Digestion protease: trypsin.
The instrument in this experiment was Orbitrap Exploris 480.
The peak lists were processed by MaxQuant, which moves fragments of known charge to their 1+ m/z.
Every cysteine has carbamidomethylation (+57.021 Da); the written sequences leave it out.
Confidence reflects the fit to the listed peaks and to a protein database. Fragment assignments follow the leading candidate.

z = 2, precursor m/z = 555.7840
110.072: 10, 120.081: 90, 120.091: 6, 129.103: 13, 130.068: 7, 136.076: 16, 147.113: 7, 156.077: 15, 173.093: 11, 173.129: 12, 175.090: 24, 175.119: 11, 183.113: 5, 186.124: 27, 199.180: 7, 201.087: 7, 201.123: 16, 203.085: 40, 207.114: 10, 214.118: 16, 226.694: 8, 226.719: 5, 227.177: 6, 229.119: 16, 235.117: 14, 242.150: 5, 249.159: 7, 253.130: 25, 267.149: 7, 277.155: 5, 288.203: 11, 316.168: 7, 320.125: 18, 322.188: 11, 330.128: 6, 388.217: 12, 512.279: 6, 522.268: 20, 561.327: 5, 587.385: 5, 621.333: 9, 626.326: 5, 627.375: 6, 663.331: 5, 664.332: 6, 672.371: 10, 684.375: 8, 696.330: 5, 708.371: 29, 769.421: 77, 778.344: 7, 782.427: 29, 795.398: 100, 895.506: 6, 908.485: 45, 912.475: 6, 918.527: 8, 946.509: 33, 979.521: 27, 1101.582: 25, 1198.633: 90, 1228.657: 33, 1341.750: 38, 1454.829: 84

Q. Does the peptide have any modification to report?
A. No, there is none to report.

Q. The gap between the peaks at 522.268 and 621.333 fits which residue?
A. Difference 99.065, in line with valine (V) (residue mass 99.068).

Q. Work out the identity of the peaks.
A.
ion	m/z
y1	175.119
y2	322.188
y4	522.268
y5	621.333
y6	708.371
y7	795.398
y8	908.485
y9	979.521
b2	203.085
b3	316.168
a2	175.090
imm. F	120.081

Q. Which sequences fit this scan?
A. MAISSVAEFR [99%]

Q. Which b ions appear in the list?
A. b2 and b3.

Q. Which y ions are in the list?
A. y1, y2, y4, y5, y6, y7, y8 and y9.

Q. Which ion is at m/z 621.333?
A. The annotation at m/z 621.333 is y5, which stands for the last 5 residues (VAEFR), charge 1+.

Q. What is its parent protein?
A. Midasin (MDN1, Q9NU22), residues 3119 to 3128.